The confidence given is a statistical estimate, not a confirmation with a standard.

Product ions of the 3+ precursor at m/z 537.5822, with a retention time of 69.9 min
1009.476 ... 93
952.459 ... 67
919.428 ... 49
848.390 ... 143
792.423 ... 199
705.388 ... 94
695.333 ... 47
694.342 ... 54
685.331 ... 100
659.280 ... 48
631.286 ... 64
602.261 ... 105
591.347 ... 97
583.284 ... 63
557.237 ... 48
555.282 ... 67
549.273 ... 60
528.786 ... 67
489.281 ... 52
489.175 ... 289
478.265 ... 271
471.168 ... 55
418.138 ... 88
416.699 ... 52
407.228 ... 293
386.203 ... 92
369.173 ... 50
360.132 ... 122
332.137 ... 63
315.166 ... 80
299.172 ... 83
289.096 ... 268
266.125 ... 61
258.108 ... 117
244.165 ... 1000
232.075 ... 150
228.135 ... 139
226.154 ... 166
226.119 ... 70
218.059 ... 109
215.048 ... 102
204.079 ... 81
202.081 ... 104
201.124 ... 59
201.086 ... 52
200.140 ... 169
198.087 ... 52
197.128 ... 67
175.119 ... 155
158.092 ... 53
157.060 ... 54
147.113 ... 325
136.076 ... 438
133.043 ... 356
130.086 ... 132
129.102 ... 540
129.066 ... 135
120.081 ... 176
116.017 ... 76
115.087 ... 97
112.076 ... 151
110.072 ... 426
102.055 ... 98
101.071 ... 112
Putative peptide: AC(cam)GAEIGC(cam)SNIAYPK
Posterior probability: 99%
Runners-up: none
Formula: C67H107N19O23S2
Monoisotopic mass: 1609.7229 Da
Error: +1.2 ppm
Explained intensity: 73%
Bonds covered: 13 of 14
Source protein: Sodium/mannose cotransporter SLC5A10 (Slc5a10, Q5SWY8)
Location: 341-355
Organism: Mus musculus
Neutral mass: 1609.725 Da
Residues whose order the peaks leave open: A1-C2
Peak labels: y(2)+ = 244.165, y(1)-H2O+ = 129.102, imm. Y = 136.076, imm. C(cam) = 133.043, y(1)+ = 147.113, y(3)+ = 407.228, b(5)+ = 489.175, y(4)+ = 478.265, b(3)+ = 289.096, y(7)+ = 792.423, int. NI-CO = 200.140, y(2)-H2O+ = 226.154, b(2)+ = 232.075, int. NI = 228.135, int. GA = 129.066, y(1)-NH3+ = 130.086, b(4)+ = 360.132, int. GAE = 258.108, int. GA-CO = 101.071, int. C(cam)G = 218.059, b(6)+ = 602.261, int. SN = 202.081, imm. E = 102.055, y(5)+ = 591.347, y(6)+ = 705.388, y(9)+ = 1009.476, int. SNIA = 386.203, int. C(cam)GAE = 418.138, int. NIA = 299.172, a(2)+ = 204.079, int. SNI = 315.166, y(8)+ = 952.459, a(7)+ = 631.286, a(4)+ = 332.137, b(5)-H2O+ = 471.168, int. AE = 201.086, b(7)+ = 659.280

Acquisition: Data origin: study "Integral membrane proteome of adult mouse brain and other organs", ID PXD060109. Species: Mus musculus. The sample: genotype: wild type; material: kidney; extract: integral membrane fraction (carbonate-extracted); time: adult. Proteins were subjected to digestion with trypsin.